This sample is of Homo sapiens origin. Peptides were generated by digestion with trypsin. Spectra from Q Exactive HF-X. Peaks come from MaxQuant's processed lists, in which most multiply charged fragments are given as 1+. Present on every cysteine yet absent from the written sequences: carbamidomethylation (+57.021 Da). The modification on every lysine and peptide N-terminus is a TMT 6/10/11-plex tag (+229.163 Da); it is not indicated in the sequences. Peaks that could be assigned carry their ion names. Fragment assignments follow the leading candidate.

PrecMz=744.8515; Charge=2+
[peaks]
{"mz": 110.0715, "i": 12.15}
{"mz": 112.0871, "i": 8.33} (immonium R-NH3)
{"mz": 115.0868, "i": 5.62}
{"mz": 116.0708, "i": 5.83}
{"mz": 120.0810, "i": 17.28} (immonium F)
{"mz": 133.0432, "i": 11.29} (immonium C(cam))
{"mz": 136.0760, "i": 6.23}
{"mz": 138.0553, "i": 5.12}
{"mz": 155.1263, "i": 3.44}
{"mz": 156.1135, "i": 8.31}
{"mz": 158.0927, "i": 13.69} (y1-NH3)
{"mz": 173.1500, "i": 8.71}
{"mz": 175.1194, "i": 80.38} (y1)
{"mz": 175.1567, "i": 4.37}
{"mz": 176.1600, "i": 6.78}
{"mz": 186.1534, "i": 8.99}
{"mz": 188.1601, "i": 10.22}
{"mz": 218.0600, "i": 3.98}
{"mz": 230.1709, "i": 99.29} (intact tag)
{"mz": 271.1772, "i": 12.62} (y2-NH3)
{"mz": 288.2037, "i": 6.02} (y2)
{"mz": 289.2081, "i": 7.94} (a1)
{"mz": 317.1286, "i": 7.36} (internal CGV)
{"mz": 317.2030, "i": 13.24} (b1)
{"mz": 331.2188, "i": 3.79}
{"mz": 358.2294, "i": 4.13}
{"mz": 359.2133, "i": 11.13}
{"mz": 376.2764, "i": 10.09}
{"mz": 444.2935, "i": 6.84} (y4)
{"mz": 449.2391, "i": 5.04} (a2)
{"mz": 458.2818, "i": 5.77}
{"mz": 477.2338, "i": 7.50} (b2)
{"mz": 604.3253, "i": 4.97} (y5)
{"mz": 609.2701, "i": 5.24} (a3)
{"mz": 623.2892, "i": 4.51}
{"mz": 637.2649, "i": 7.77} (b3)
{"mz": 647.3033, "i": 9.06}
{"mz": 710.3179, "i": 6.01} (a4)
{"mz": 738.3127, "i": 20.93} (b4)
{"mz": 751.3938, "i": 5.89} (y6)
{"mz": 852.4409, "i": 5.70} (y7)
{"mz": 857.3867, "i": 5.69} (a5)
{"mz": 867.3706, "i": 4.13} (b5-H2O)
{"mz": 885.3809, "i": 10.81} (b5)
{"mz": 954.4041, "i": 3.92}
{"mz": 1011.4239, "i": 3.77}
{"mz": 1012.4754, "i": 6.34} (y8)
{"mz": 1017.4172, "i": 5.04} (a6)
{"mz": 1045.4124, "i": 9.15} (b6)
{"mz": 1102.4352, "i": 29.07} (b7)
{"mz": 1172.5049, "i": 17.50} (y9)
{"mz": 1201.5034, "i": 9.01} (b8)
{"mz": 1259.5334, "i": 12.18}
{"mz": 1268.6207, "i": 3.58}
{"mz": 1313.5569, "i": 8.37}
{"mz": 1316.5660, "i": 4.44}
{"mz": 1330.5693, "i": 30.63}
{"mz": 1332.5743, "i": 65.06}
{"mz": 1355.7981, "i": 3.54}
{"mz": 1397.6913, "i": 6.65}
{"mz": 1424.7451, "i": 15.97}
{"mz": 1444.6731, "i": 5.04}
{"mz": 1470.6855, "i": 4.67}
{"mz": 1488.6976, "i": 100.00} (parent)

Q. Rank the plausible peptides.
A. SCCTFCGVLR
ID confidence: high, 99%

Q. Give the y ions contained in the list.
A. y1, y2, y4, y5, y6, y7, y8 and y9.

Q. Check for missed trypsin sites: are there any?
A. No missed cleavages.

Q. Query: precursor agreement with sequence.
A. Against the calculated m/z of 744.8516, the error is -0.1 ppm.